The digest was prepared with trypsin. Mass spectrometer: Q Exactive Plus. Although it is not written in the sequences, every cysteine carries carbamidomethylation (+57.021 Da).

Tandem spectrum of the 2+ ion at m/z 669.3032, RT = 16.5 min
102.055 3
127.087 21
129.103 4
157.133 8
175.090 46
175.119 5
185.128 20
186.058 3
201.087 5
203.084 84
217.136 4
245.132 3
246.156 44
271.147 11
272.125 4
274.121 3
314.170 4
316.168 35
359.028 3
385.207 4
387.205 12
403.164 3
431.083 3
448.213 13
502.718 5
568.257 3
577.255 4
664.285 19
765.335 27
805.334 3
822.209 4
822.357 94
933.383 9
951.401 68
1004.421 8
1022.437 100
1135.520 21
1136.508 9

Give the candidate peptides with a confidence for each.
- AMIAEGTSESDAR	99%

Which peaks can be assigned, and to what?
102.055	imm(E)
157.133	internal IA-CO
175.090	a2
175.119	y1
185.128	internal IA
201.087	internal AE
203.084	b2
217.136	internal MI-CO
245.132	internal MI
246.156	y2
314.170	internal IAE
316.168	b3
387.205	b4
448.213	y4
502.718	y10-H2O 2+
577.255	y5
664.285	y6
765.335	y7
805.334	y8-NH3
822.357	y8
933.383	y9-H2O
951.401	y9
1004.421	y10-H2O
1022.437	y10
1135.520	y11

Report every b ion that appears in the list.
b2, b3 and b4.

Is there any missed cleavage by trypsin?
Missed cleavages: none.

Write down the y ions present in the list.
y1, y2, y4, y5, y6, y7, y8, y9, y10 and y11.

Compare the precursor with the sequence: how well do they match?
By calculation the m/z is 669.3037, which means an error of -0.8 ppm.